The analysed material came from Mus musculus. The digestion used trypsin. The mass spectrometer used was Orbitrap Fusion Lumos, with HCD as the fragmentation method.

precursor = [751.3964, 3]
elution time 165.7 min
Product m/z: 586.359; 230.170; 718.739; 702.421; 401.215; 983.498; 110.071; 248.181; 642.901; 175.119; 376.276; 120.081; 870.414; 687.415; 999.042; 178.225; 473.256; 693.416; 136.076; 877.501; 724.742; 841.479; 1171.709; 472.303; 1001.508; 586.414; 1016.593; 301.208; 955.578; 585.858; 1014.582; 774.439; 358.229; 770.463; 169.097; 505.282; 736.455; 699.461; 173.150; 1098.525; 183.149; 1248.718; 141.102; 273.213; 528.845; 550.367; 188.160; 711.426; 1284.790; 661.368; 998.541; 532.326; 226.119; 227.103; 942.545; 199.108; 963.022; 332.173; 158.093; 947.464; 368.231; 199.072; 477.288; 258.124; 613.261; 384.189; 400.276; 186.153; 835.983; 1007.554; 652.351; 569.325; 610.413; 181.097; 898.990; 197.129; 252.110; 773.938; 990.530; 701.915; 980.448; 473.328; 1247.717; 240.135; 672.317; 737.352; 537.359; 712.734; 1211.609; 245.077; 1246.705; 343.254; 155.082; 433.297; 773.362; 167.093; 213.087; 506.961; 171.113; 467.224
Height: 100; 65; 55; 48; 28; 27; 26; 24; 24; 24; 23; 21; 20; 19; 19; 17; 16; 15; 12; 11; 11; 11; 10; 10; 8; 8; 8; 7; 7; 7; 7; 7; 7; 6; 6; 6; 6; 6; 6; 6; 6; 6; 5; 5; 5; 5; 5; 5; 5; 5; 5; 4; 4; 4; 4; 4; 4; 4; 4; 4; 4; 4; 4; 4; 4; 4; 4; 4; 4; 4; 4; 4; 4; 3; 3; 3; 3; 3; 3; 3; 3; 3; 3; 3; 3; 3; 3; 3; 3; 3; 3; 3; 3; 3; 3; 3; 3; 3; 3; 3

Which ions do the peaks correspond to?
158.093: y1-NH3, 171.113: internal PT-CO, 175.119: y1, 181.097: internal PT-H2O, 199.108: internal PT, 227.103: internal PE, 230.170: intact tag, 358.229: b1, 384.189: y3-NH3, 401.215: y3, 472.303: b4^2, 473.256: b2, 528.845: b5^2, 586.359: b6^2, 642.901: b7^2, 672.317: y6-H3PO4, 699.461: internal DLK(tmt)L, 718.739: p-H3PO4^3, 770.463: b10^2, 773.362: y7-H3PO4, 835.983: b11^2, 841.479: y13-H3PO4^2, 870.414: y8-H3PO4, 877.501: b12-H3PO4^2, 898.990: y14-H3PO4^2, 983.498: y9-H3PO4, 1098.525: y10-H3PO4, 1171.709: b6, 1211.609: y11-H3PO4, 1284.790: b7

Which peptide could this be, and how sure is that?
1. (tmt)-QDLK(tmt)LDIPTGMT(ph)PER (0.98)

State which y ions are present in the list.
y1 and y3.